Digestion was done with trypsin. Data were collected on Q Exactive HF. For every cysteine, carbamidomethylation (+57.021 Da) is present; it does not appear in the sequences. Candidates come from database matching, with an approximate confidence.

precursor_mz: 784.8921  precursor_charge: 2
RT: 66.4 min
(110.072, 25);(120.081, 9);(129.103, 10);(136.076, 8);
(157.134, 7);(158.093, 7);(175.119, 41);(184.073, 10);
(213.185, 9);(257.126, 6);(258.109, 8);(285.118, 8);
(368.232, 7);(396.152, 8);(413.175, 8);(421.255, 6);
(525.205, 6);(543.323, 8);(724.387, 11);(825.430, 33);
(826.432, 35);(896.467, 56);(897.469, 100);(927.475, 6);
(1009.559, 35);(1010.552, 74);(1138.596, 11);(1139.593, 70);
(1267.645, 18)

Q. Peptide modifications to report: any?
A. No modification to report.

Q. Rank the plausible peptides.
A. GSGTQEIATTMAFVR
Assignment confidence: almost certain, 99%

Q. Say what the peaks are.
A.
120.081: immonium F
158.093: y1-NH3
175.119: y1
184.073: b3-H2O
285.118: b4-H2O
413.175: b5-H2O
421.255: y3
724.387: y6
825.430: y7
896.467: y8
1009.559: y9
1138.596: y10

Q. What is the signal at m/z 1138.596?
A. It is y10 at m/z 1138.596: the last 10 residues (EIATTMAFVR), charge 1+.

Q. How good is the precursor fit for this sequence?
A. The calculated m/z comes out at 784.8905, for an error of +2.0 ppm.

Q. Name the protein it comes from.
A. Pyruvate dehydrogenase E1 component (RSA3_13260, A0A147F5E6, Microbacterium testaceum), residues 499 to 513 (not unique: other genes encoding it, 4).